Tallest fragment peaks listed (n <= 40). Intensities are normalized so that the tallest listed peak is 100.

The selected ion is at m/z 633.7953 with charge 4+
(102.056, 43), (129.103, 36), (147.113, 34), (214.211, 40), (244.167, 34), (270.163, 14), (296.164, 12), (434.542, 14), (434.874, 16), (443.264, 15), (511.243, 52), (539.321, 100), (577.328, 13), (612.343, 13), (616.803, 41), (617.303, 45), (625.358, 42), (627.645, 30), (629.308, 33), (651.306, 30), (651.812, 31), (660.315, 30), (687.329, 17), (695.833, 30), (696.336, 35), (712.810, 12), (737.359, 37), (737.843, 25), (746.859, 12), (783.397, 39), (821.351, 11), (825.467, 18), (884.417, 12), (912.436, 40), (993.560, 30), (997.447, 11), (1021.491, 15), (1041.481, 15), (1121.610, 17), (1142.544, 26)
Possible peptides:
* KPRDGAHSGDPNSATEEDEPPTPK - high
Mods: none; Formula: C104H162N32O42; Precursor error: -0.1 ppm; Intensity explained: 77%; Bonds covered: 11 of 23; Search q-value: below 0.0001; Source protein: TBC1 domain family member 9B (Tbc1d9b, Q5SVR0); Protein's organism: Mus musculus; Precursor neutral mass: 2531.152 Da
Annotated peaks:
147.113  y1 +K
244.167  y2 +P
539.321  y5 +PPT
270.163  y5++
783.397  y7 +DE
912.436  y8 +E
1041.481  y9 +E
1142.544  y10 +T
625.358  b6
1021.491  b10
511.243  b10++
616.803  b12++ +PN
660.315  b13++ +S
695.833  b14++ +A
997.447  b19++
129.103  y1-H2O
651.306  b13-H2O++
651.812  b13-NH3++
687.329  b14-NH3++
737.359  b15-H2O++
737.843  b15-NH3++
629.308  p-H2O++++
296.164  internal PPT
102.056  immonium E
617.303  b12++ isotope
696.336  b14++ isotope

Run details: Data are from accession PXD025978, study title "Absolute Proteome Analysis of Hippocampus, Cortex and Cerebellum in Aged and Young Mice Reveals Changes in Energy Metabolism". The material is from Mus musculus. Conditions of this sample: strain: C57BL/10J; extract: SDS lysate, MED FASP LysC and trypsin digest. Protease: trypsin. Fragmentation was carried out by HCD, with Q Exactive HF as the instrument.